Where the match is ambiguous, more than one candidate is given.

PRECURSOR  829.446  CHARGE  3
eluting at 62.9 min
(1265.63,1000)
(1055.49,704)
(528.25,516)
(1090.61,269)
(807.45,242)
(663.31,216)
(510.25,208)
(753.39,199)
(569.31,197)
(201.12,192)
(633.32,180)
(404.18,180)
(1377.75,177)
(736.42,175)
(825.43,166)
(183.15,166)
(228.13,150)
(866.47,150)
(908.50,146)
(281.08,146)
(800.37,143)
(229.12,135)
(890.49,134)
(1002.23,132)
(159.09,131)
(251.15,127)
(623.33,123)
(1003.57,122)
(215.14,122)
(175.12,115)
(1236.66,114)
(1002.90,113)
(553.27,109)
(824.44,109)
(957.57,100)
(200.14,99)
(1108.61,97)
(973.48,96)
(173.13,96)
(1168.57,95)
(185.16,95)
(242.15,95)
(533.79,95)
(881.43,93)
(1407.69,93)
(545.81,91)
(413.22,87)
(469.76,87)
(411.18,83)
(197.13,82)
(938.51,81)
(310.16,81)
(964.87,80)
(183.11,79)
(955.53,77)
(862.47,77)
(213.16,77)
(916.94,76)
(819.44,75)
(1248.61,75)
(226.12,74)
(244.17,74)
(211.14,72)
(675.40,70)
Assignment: MAAHVLLATLSIPLPSAHPEFDR, 0.99
Modified residues: none; Elemental formula: C113H180N30O31S; Theoretical neutral mass: 2485.3152 Da; Explained intensity: 59%; Bond coverage: 13 of 22; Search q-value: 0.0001; Protein match: Eukaryotic translation initiation factor 3 subunit A (eIF3a, Q9VN25); Precursor neutral mass: 2485.316 Da; Order taken from the database: M1-H4, L10-S11, P15-A17, P19-D22
Peak annotations:
(1265.63,1000) = y11
(1055.49,704) = y9
(528.25,516) = y9^2
(1090.61,269) = b11-H2O
(807.45,242) = b8
(663.31,216) = y5
(510.25,208) = b5
(753.39,199) = ?
(569.31,197) = ?
(201.12,192) = int(LS)
(633.32,180) = y11^2
(404.18,180) = ?
(1377.75,177) = ?
(736.42,175) = b7
(825.43,166) = ?
(183.15,166) = int(IP-CO)
(228.13,150) = ?
(866.47,150) = ?
(908.50,146) = b9
(281.08,146) = ?
(800.37,143) = y6
(229.12,135) = ?
(890.49,134) = b9-H2O
(1002.23,132) = ?
(159.09,131) = ?
(251.15,127) = ?
(623.33,123) = b6
(1003.57,122) = b10-H2O
(215.14,122) = int(TL)
(175.12,115) = y1
(1236.66,114) = ?
(1002.90,113) = ?
(553.27,109) = ?
(824.44,109) = ?
(957.57,100) = ?
(200.14,99) = ?
(1108.61,97) = b11
(973.48,96) = ?
(173.13,96) = int(LS-CO)
(1168.57,95) = y10
(185.16,95) = int(VL-CO)
(242.15,95) = ?
(533.79,95) = ?
(881.43,93) = ?
(1407.69,93) = ?
(545.81,91) = b11-H2O^2
(413.22,87) = ?
(469.76,87) = ?
(411.18,83) = b4
(197.13,82) = int(TL-H2O)
(938.51,81) = ?
(310.16,81) = ?
(964.87,80) = ?
(183.11,79) = int(LS-H2O)
(955.53,77) = ?
(862.47,77) = ?
(213.16,77) = int(VL)
(916.94,76) = ?
(819.44,75) = ?
(1248.61,75) = y11-NH3
(226.12,74) = ?
(244.17,74) = ?
(211.14,72) = int(IP)
(675.40,70) = ?

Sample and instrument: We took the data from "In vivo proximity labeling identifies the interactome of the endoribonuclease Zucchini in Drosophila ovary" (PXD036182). The analysed material came from Drosophila melanogaster. Conditions of this sample: material: ovary; genotype: transgenic Zucchini-TurboID; treatment: bait: Zucchini-TurboID; extract: streptavidin-enriched biotinylated peptides. Cleaved with trypsin. Tandem mass spectra were obtained on Orbitrap Eclipse by means of HCD fragmentation.